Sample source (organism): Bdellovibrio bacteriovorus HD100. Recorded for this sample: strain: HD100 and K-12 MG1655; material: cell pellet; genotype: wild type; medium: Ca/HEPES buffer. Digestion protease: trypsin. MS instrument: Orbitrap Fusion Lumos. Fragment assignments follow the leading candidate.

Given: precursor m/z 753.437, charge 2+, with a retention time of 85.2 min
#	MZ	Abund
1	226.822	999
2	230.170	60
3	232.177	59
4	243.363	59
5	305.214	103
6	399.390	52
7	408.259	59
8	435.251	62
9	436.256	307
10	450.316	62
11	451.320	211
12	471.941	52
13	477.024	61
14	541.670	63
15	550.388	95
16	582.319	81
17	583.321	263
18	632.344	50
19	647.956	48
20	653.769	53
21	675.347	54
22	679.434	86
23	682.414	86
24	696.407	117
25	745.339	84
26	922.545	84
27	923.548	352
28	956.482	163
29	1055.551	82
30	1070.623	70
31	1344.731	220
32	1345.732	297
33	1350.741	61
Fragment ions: [(305.214, "whole tag"), (408.259, "a1"), (436.256, "b1"), (451.320, "y1"), (550.388, "y2"), (583.321, "b2"), (679.434, "y3"), (923.548, "y5"), (956.482, "b5"), (1055.551, "b6"), (1070.623, "y6")]
Sequences that fit:
1) [TMTpro]-MFPFEVK[TMTpro] (confidence 0.99)
Molecular formula: C60[13C]14H114N10[15N]4O16S | Monoisotopic mass: 1504.8609 Da | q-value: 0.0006 | Protein: Protein-glutamate methylesterase/protein-glutamine glutaminase (cheB, P62635) | Location: 213-219 | Taxon: Bdellovibrio bacteriovorus